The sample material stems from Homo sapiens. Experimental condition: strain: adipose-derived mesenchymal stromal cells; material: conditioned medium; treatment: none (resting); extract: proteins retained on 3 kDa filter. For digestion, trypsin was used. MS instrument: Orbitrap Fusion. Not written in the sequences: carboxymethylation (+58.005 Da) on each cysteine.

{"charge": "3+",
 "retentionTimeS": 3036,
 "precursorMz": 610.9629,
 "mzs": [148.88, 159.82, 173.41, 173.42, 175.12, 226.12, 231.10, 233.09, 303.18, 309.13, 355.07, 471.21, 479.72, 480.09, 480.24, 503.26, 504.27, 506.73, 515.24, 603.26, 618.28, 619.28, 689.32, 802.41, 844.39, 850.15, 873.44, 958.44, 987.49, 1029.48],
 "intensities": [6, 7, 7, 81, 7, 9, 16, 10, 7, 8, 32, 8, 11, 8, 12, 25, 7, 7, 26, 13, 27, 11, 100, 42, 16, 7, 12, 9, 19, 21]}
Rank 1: KQCANLQNAIADAEQR 99%
Elemental formula: C73H123N25O28S; Theoretical neutral mass: 1829.8690 Da; Precursor error: -1.2 ppm; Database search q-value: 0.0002; From protein: Keratin, type II cytoskeletal 5 (KRT5, P13647); Position in protein: 405-420; Organism: Homo sapiens; Observed mass: 1829.867 Da
Peak identities:
175.12: y1
303.18: y2
471.21: b4-18
479.72: b8(2+)
503.26: y4
506.73: b9-17(2+)
515.24: b9(2+)
603.26: b5
618.28: y5
689.32: y6
802.41: y7
844.39: b7
873.44: y8
958.44: b8
987.49: y9
1029.48: b9